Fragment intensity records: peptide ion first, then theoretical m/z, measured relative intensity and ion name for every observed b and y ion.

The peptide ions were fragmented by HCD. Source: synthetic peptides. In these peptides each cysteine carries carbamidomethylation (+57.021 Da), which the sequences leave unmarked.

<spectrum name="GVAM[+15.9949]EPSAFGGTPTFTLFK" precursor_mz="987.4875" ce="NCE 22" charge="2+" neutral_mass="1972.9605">
<masses>147.113 228.134 294.181 375.170 407.265 504.212 508.313 601.265 655.381 688.297 735.885 759.334 800.406 853.482 873.924 906.403 909.443 954.529 958.977 963.424 1011.551 1020.445 1068.572 1121.493 1215.641 1286.678 1373.710 1466.662 1470.763 1567.710 1599.805 1680.794 1827.862</masses>
<heights>4 4 9 14 6 52 9 4 3 4 21 24 9 30 22 31 40 5 3 7 11 4 55 15 37 8 6 4 100 3 14 4 2</heights>
<assignment>"y1" "b3" "y2" "b4" "y3" "b5" "y4" "b6" "y5" "b7" "y14^2" "b8" "y15^2" "y7" "y16^2" "b9" "y17^2" "y8" "y18^2" "b10" "y9" "b11" "y10" "b12" "y11" "y12" "y13" "b15" "y14" "b16" "y15" "b17" "b18"</assignment>
</spectrum>

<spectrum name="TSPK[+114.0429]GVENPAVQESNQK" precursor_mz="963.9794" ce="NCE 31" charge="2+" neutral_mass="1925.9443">
<masses>147.113 275.171 389.214 476.246 528.278 605.289 684.367 733.348 813.410 821.413 832.416 869.940 903.453 913.456 927.453 1000.506 1114.549 1194.611 1243.591 1342.660 1399.681</masses>
<heights>1 1 3 7 4 6 3 12 2 3 5 100 2 4 3 25 11 2 10 2 14</heights>
<assignment>"y1" "y2" "y3" "y4" "b4" "y5" "b6" "y6" "b7" "y14^2" "y7" "y15^2" "y8" "y16^2" "b8" "y9" "y10" "b11" "y11" "y12" "y13"</assignment>
</spectrum>

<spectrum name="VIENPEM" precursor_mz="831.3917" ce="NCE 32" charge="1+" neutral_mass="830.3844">
<masses>213.160 279.101 342.202 376.154 456.245 490.197 553.298 682.341</masses>
<heights>23 8 13 100 7 10 2 2</heights>
<assignment>"b2" "y2" "b3" "y3" "b4" "y4" "b5" "b6"</assignment>
</spectrum>

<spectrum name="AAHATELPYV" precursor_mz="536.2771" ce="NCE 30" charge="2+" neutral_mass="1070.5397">
<masses>118.086 280.140 281.150 347.680 351.178 378.202 396.206 452.225 581.268 694.352 791.405 792.414 954.468</masses>
<heights>23 8 19 6 9 39 40 8 35 100 7 2 13</heights>
<assignment>"y1" "b3" "y2" "b7^2" "b4" "y3" "b8^2" "b5" "b6" "b7" "b8" "y7" "b9"</assignment>
</spectrum>

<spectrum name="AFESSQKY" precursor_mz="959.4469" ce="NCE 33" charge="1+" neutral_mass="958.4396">
<masses>219.113 310.176 348.155 435.187 438.235 522.219 525.267 612.299 650.278 741.341 778.373 888.410</masses>
<heights>100 76 62 37 18 16 21 36 16 16 11 5</heights>
<assignment>"b2" "y2" "b3" "b4" "y3" "b5" "y4" "y5" "b6" "y6" "b7" "y7"</assignment>
</spectrum>

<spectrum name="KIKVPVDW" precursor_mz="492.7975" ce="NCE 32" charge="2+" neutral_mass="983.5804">
<masses>205.097 242.186 283.705 320.124 370.281 390.753 419.193 469.350 516.245 566.402 615.314 665.471 743.409 780.498 856.493</masses>
<heights>93 13 9 100 11 17 3 48 60 12 11 24 23 37 16</heights>
<assignment>"y1" "b2" "b5^2" "y2" "b3" "b7^2" "y3" "b4" "y4" "b5" "y5" "b6" "y6" "b7" "y7"</assignment>
</spectrum>